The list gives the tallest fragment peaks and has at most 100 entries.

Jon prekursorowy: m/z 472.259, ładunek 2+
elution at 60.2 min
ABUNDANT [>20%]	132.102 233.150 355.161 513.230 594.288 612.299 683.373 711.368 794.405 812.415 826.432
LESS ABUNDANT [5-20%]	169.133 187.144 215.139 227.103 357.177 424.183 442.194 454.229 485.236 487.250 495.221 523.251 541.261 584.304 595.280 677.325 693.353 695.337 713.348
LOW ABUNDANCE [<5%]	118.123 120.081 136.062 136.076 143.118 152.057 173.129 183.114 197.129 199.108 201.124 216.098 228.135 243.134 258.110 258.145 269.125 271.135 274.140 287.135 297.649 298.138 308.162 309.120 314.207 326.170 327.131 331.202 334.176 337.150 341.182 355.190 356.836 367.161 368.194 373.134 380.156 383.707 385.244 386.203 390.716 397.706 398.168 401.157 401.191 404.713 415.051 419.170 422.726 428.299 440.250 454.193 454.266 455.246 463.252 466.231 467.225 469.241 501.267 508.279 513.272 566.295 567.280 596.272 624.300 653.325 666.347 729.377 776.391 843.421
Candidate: VPEQSAVTL
Match confidence: very strong, 99%
Alternatives: -
Modified residues: none; Formula: C41H70N10O15; Calculated mass: 942.5022 Da; Matched intensity: 76%; Cleavages seen: 7 of 8; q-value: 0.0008; Protein match: Stomatin-like protein 2, mitochondrial (STOML2, Q9UJZ1); Position in protein: 86-94; Neutral mass: 942.503 Da
Matched peaks:
| m/z | ion |
|---|---|
| 132.102 | y1 |
| 169.133 | a2 |
| 173.129 | internal VT-CO |
| 183.114 | internal VT-H2O |
| 197.129 | b2 |
| 199.108 | internal PE-CO |
| 201.124 | internal VT |
| 215.139 | y2-H2O |
| 216.098 | internal QS |
| 227.103 | internal PE |
| 233.150 | y2 |
| 258.110 | internal EQ |
| 258.145 | internal SAV |
| 269.125 | internal QSA-H2O |
| 287.135 | internal QSA |
| 308.162 | b3-H2O |
| 314.207 | y3-H2O |
| 326.170 | b3 |
| 337.150 | internal PEQ-H2O |
| 355.161 | internal PEQ |
| 385.244 | y4-H2O |
| 386.203 | internal QSAV |
| 442.194 | internal PEQS |
| 454.229 | b4 |
| 463.252 | p-H2O++ |
| 513.230 | internal PEQSA |
| 523.251 | b5-H2O |
| 541.261 | b5 |
| 584.304 | a6 |
| 594.288 | b6-H2O |
| 612.299 | b6 |
| 683.373 | a7 |
| 693.353 | b7-H2O |
| 711.368 | b7 |
| 729.377 | y7-H2O |
| 794.405 | b8-H2O |
| 812.415 | b8 |
| 826.432 | y8-H2O |

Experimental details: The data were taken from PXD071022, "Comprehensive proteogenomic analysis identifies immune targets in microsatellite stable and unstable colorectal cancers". The origin of the sample is Homo sapiens. Proteolytic digestion was not part of the sample preparation. The experiment used Orbitrap Ascend as its mass spectrometer.